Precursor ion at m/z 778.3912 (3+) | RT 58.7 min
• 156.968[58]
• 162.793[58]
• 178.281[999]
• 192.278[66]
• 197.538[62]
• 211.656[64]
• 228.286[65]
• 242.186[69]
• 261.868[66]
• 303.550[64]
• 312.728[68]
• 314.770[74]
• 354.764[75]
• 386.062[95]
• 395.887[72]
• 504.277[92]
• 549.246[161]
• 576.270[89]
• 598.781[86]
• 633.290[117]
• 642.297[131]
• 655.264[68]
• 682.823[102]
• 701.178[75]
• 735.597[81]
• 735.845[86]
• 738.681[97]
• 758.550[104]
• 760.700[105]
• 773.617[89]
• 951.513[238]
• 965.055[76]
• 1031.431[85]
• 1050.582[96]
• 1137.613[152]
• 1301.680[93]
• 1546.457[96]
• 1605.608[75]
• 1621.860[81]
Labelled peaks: 951.513 y9, 549.246 b11++, 1137.613 y11, 642.297 b13++, 633.290 b13-H2O++, 682.823 b14-H2O++, 1050.582 y10, 598.781 b12++, 655.264 b6
Possible peptides: {"THAETDIGSNAVSVSYAAVELAK": 0.60}

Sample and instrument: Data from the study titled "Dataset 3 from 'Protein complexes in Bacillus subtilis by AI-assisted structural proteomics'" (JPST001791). The sample was obtained from Bacillus subtilis subsp. subtilis str. 168. Sample details: strain: 168; material: cells, soluble proteome; treatment: in-cell crosslinking with DSSO; extract: crosslinked peptides enriched by cation exchange and size exclusion chromatography. Proteolysis: trypsin. Mass spectrometer: Orbitrap Fusion Lumos.